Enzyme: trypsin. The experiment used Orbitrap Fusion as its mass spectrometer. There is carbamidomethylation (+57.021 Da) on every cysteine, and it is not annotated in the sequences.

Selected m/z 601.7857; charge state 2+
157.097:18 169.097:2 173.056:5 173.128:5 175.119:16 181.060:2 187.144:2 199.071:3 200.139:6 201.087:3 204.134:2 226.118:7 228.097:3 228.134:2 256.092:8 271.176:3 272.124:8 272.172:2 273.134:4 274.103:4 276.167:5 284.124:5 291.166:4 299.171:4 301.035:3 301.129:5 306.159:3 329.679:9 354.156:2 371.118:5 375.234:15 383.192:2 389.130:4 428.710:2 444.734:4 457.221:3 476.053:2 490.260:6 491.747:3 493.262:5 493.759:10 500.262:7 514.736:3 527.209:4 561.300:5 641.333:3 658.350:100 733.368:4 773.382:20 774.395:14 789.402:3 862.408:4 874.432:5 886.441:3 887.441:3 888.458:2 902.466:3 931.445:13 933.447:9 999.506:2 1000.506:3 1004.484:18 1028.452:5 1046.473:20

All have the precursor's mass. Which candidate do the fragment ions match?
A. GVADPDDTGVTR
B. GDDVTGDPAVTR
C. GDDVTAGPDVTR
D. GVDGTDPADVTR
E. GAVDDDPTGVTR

It is D, GVDGTDPADVTR.

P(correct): 0.99
Labelled peaks: 157.097 = b2, 169.097 = int PA, 173.056 = int DG, 175.119 = y1, 256.092 = int DGT-18, 272.124 = b3, 274.103 = int DGT, 276.167 = y2, 284.124 = int DPA, 329.679 = y6(2+), 375.234 = y3, 383.192 = int PADV, 389.130 = int DGTD, 428.710 = y8-18(2+), 457.221 = y9-18(2+), 490.260 = y4, 514.736 = y10-18(2+), 527.209 = b6-18, 561.300 = y5, 658.350 = y6, 773.382 = y7, 874.432 = y8, 931.445 = y9, 1028.452 = b11, 1046.473 = y10